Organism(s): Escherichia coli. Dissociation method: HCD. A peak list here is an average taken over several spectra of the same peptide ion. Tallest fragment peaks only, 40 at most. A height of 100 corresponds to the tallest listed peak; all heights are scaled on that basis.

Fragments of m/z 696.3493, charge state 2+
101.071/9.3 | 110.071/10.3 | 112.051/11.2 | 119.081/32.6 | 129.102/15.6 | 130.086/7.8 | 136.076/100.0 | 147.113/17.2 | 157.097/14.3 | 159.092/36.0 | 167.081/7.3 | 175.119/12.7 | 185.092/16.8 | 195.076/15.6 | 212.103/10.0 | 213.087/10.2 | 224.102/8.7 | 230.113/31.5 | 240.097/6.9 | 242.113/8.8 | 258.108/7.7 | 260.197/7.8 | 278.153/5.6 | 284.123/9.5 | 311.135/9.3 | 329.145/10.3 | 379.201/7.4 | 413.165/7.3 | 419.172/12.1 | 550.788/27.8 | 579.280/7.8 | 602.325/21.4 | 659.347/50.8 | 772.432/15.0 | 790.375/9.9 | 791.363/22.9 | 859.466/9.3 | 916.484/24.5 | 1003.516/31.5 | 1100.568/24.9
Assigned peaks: [(175.12, "y1"), (602.33, "y6"), (659.35, "y7"), (772.43, "y8"), (859.47, "y9"), (916.48, "y10"), (1003.52, "y11"), (1100.57, "y12"), (550.79, "y12++"), (790.38, "b9"), (101.07, "a2"), (157.10, "int(PS-CO)"), (167.08, "int(PS-H2O)"), (185.09, "int(PS)"), (212.10, "int(TAG-H2O)"), (224.10, "int(PSG-H2O)"), (230.11, "int(TAG)"), (242.11, "int(PSG)"), (329.15, "int(PSGS)"), (136.08, "imm(Y)")]
Rank 1: AGYPSGSLGPTTAGR, probability 99%
Chemical formula: C59H94N18O21; Matched intensity: 63%; Backbone bonds with an ion: 8 of 14; Protein match: Fumarate hydratase class I, anaerobic (fumB, P14407); Protein positions: 429-443; Stretches of unproven order: A1-Y3, P10-G14